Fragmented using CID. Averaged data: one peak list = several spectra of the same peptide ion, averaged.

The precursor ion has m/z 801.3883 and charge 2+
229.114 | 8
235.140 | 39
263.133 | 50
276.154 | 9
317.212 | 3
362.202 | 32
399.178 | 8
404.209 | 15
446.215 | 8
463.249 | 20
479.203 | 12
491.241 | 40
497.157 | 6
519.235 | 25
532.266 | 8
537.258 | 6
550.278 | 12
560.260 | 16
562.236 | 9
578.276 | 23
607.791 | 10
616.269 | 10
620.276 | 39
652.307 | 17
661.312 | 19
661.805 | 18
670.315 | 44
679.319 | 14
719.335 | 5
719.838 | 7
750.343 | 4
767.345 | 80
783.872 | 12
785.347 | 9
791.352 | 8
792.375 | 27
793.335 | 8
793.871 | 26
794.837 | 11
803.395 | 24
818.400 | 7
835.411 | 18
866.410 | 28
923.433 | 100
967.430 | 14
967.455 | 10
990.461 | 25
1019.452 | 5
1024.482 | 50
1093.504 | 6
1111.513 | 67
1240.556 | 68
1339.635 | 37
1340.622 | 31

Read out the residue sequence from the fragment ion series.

Since the precursor at m/z 801.3883 has charge 2+, its neutral mass is 1600.762 Da.

From the C-terminus, the y series, with water plus one proton (19.018) as its origin:
y2 276.154: +257.136 = tentatively A + W, or E + K, or R + T, order unknown
y3 404.209: +128.055 = Q
y4 519.235: +115.026 = D
y5 620.276: +101.041 = T
y6 767.345: +147.069 = F
y7 866.410: +99.065 = V
y8 923.433: +57.023 = G
y9 1024.482: +101.049 = T
y10 1111.513: +87.031 = S
y11 1240.556: +129.043 = E
y12 1339.635: +99.079 = V
How far from the last y ion to MH+? 262.13 = tentatively V + Y, order unknown

b-ion ladder, read starting at the N-terminus, from a single proton (1.007):
b2 263.133: +262.126 = tentatively V + Y, order unknown
b3 362.202: +99.069 = V
b4 491.241: +129.039 = E
b5 578.276: +87.035 = S
b6 679.319: +101.043 = T
b 835.411: +156.092 = tentatively R, or G + V, order unknown

These steps get as far as <gap 262.126>VESTGVFTDQ<gap 257.136>, leaving the gaps open.

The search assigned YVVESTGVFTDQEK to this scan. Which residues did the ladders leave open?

262.126: YV, 262.132 by calculation
257.136: EK, 257.138 by calculation
Its calculated mass is 1600.762 Da, and the precursor gives 1600.762.

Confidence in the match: 99%
Identified fragments:
int(VE) 229.11
a2 235.14
b2 263.13
y2 276.15
b3 362.20
y3 404.21
a4 463.25
b4 491.24
y4 519.24
a5 550.28
b5-H2O 560.26
b5 578.28
y5 620.28
b6-H2O 661.31
y12-NH3++ 661.81
y12++ 670.32
b6 679.32
y13++ 719.84
y6 767.35
prec-H2O++ 792.38
b8 835.41
y7 866.41
y8 923.43
y9 1024.48
y10-H2O 1093.50
y10 1111.51
y11 1240.56
y12 1339.64
y12 13C 1340.62